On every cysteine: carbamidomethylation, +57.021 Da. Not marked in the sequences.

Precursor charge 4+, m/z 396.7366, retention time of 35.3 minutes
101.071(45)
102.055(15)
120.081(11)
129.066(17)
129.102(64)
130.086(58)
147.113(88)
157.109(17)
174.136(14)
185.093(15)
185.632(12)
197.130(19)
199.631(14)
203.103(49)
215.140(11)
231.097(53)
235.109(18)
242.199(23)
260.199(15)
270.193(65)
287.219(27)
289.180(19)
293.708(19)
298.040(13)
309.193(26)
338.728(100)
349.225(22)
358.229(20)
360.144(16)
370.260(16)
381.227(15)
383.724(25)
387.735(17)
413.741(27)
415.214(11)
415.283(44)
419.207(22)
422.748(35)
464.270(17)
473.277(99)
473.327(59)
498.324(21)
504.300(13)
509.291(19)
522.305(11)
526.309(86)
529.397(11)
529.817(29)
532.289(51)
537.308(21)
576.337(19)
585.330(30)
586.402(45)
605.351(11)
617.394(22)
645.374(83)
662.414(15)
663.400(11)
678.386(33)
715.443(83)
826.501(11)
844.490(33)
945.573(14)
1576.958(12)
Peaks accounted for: {"imm(Q)": 101.071, "imm(E)": 102.055, "y1-H2O": 129.102, "y1-NH3": 130.086, "y1": 147.113, "internal-LT-H2O": 197.130, "b3 2+": 199.631, "internal-TE-CO": 203.103, "internal-LT": 215.140, "internal-TE": 231.097, "a2": 242.199, "y2": 260.199, "b2": 270.193, "y5 2+": 293.708, "y6-H2O 2+": 349.225, "y6 2+": 358.229, "internal-TEE": 360.144, "a3": 370.260, "b3-NH3": 381.227, "y7-H2O 2+": 413.741, "y7 2+": 422.748, "y8-H2O 2+": 464.270, "y8 2+": 473.277, "y4": 473.327, "b4-NH3": 509.291, "b4": 526.309, "y9 2+": 529.817, "y10-NH3 2+": 585.330, "y5": 586.402, "y6": 715.443, "y7": 844.490}
Ranking:
  RIQQLTEEIGRLK, 99%
Theoretical neutral mass: 1582.9155 Da | Bond coverage: 10 of 12 | Source protein: Nucleoprotein TPR (TPR, P12270) | Protein's organism: Homo sapiens | Measured neutral mass: 1582.917 Da | Stretches of unproven order: R1-I2, G10-R11

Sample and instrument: The analysed material came from Homo sapiens. Enzymatic digestion was performed using trypsin. Peptides were fragmented with HCD.